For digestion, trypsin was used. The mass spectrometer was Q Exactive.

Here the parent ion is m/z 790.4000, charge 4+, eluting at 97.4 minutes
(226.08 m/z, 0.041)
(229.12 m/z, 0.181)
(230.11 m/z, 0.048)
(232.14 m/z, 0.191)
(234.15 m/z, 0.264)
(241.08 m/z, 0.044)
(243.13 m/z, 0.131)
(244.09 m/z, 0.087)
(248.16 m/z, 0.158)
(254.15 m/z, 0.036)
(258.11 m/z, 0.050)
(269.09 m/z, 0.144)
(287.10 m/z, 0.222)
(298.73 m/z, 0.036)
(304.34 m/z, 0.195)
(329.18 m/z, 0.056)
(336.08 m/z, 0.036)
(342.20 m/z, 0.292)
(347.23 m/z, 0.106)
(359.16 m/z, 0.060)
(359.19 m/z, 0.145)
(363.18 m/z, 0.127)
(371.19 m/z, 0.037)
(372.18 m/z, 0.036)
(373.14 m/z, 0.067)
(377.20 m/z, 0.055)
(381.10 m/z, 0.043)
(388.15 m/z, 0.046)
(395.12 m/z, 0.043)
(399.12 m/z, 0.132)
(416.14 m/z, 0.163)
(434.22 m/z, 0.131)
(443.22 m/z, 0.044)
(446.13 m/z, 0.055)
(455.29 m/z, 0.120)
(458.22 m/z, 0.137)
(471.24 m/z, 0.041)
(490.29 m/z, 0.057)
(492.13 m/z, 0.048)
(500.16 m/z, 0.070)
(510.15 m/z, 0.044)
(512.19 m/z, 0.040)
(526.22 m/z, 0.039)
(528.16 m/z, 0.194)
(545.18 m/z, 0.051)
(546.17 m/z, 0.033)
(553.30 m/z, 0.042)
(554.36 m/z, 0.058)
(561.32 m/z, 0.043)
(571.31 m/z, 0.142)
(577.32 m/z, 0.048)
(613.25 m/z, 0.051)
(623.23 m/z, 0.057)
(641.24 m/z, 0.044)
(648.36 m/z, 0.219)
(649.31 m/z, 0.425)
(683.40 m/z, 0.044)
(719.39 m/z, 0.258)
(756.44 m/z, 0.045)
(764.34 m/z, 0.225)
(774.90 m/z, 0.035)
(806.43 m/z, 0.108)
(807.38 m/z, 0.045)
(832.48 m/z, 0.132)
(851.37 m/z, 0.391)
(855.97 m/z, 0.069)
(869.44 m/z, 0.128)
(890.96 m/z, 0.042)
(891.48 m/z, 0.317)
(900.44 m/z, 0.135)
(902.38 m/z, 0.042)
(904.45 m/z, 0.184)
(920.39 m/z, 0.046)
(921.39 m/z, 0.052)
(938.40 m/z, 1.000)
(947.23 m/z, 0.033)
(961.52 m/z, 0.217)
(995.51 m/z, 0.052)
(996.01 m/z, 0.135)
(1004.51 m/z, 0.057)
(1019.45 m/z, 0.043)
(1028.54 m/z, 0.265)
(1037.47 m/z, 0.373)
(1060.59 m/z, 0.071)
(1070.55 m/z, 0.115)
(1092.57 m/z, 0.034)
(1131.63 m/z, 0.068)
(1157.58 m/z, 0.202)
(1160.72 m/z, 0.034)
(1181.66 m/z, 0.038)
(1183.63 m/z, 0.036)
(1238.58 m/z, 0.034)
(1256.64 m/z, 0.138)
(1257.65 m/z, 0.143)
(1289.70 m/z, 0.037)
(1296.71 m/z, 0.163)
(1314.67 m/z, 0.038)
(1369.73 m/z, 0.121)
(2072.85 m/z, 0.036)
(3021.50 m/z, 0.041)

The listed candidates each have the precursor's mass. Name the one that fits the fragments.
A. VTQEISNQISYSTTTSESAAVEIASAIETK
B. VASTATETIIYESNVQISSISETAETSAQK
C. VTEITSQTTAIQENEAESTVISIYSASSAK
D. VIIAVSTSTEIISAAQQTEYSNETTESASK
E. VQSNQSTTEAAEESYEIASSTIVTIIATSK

A
The b and y ions that match come to 15 for A, 2 for B, 0 for C, 1 for D and 2 for E.

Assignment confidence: 90%
Annotation: {"719.39": "y7", "648.36": "y6", "961.52": "y9", "248.16": "y2", "359.19": "y3-H2O", "571.31": "b5", "458.22": "b4", "900.44": "b8", "832.48": "y8", "1060.59": "y10", "1131.63": "y11", "490.29": "y4", "329.18": "b3", "377.20": "y3", "995.51": "b9-H2O", "561.32": "y5", "553.30": "b5-H2O", "1289.70": "y13"}